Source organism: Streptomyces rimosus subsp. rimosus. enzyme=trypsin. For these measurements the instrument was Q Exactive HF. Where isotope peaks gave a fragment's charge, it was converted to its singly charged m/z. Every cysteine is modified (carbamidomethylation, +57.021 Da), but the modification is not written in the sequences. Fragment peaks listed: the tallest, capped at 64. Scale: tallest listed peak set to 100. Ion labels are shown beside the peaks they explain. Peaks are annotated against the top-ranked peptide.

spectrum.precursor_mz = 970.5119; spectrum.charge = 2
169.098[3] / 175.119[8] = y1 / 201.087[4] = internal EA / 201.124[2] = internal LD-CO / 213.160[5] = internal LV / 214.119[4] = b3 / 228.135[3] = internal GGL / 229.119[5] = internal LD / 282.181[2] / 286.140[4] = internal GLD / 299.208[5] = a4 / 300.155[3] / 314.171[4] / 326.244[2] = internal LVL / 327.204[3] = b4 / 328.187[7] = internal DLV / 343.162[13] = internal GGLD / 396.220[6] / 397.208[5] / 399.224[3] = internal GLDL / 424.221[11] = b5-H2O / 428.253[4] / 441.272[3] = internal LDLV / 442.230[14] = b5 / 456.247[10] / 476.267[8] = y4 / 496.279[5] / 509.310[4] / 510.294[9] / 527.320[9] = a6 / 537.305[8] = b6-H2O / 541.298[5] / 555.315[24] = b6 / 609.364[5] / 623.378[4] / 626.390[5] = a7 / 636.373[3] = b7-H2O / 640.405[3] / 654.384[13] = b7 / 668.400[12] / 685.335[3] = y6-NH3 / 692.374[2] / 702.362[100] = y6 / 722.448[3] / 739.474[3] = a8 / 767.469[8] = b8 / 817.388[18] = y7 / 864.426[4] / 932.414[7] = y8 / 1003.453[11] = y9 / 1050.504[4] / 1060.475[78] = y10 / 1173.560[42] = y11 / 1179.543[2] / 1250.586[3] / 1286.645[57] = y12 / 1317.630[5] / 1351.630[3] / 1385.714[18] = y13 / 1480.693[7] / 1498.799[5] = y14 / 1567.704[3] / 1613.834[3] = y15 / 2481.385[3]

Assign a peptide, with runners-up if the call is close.
- VGGLDLVLIGADDPEAMVR | 99%

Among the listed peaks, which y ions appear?
y1, y4, y6, y7, y8, y9, y10, y11, y12, y13, y14 and y15.

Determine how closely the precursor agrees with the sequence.
Calculated m/z: 970.5115; error: +0.4 ppm.